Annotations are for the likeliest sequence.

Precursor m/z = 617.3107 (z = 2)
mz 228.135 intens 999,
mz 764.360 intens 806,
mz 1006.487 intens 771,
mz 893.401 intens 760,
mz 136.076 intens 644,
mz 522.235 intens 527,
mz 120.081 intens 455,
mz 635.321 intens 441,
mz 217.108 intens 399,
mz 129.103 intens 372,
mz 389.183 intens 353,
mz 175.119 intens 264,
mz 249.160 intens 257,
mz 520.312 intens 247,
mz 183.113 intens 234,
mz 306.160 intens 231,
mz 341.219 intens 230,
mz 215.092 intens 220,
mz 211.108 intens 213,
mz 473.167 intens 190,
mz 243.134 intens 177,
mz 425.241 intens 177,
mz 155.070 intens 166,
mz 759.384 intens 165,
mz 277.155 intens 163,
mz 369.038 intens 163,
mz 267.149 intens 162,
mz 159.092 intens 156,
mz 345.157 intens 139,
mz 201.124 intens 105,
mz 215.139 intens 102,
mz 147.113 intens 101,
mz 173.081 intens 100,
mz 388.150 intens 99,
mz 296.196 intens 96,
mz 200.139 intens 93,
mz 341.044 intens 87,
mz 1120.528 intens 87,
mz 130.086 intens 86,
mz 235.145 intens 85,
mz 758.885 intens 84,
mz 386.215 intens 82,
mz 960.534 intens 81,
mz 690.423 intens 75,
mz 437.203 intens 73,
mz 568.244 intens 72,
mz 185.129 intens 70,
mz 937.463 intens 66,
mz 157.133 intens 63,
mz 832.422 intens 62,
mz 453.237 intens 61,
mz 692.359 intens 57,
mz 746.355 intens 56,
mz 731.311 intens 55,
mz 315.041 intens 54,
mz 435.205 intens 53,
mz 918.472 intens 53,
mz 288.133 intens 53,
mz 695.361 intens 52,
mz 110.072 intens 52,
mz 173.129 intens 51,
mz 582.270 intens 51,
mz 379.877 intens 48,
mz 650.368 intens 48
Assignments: 173.13 is int(LS-CO) | 175.12 is y(1) | 183.11 is int(LS-H2O) | 200.14 is a(2) | 201.12 is int(LS) | 211.11 is b(2)-NH3 | 215.14 is int(LE-CO) | 228.14 is b(2) | 243.13 is int(LE) | 306.16 is y(2) | 341.22 is b(3) | 435.21 is y(3) | 453.24 is b(4)-NH3 | 522.24 is y(4) | 635.32 is y(5) | 695.36 is b(6)-NH3 | 746.36 is y(6)-H2O | 764.36 is y(6) | 893.40 is y(7) | 1006.49 is y(8) | 1120.53 is y(9)
Sequences that fit:
1) LNLEELSEMR - very high, 99%
Modified residues: none; Theoretical neutral mass: 1232.6071 Da; Intensity explained: 50%; Backbone bonds with an ion: 9 of 9; From protein: Protein OS-9 (OS9, Q13438); Location: 31-40; Protein's organism: Homo sapiens

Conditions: The sample comes from Homo sapiens. These are HCD spectra.